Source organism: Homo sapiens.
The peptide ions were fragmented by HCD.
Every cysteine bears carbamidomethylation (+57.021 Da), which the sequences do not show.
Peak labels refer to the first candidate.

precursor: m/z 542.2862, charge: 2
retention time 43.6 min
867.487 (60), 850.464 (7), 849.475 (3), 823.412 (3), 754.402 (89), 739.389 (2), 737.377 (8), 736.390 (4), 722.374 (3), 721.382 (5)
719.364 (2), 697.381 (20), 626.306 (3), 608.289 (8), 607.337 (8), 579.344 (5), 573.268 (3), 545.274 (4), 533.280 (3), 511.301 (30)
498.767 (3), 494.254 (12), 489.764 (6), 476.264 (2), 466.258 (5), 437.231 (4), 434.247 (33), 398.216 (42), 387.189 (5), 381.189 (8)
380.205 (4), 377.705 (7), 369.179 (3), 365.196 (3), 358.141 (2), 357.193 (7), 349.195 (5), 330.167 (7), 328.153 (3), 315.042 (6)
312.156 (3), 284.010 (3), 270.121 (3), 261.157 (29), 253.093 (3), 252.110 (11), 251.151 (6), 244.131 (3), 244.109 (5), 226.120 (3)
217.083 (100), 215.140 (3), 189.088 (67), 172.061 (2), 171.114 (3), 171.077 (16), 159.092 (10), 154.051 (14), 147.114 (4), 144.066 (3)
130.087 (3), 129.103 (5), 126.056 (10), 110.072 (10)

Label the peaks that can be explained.
| m/z | ion |
|---|---|
| 147.114 | y1 +K |
| 261.157 | y2 +N |
| 398.216 | y3 +H |
| 511.301 | y4 +L |
| 697.381 | y5 +W |
| 349.195 | y5++ |
| 754.402 | y6 +G |
| 377.705 | y6++ |
| 867.487 | y7 +L |
| 434.247 | y7++ |
| 498.767 | y8++ +E |
| 217.083 | b2 +SE |
| 330.167 | b3 +L |
| 387.189 | b4 +G |
| 573.268 | b5 +W |
| 823.412 | b7 +LH |
| 129.103 | y1-H2O |
| 130.087 | y1-NH3 |
| 244.131 | y2-NH3 |
| 380.205 | y3-H2O |
| 381.189 | y3-NH3 |
| 737.377 | y6-NH3 |
| 850.464 | y7-NH3 |
| 489.764 | y8-H2O++ |
| 312.156 | b3-H2O |
| 369.179 | b4-H2O |
| 189.088 | a2 |
| 545.274 | a5 |
| 533.280 | precursor-H2O++ |
| 171.114 | int. LG |
| 244.109 | int. GW |
| 251.151 | int. LH |
| 252.110 | int. HN |
| 357.193 | int. LGW |
| 365.196 | int. LHN |
| 437.231 | int. WLH |
| 494.254 | int. GWLH |
| 110.072 | H immonium |
| 159.092 | W immonium |

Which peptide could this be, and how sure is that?
1) SELGWLHNK	0.99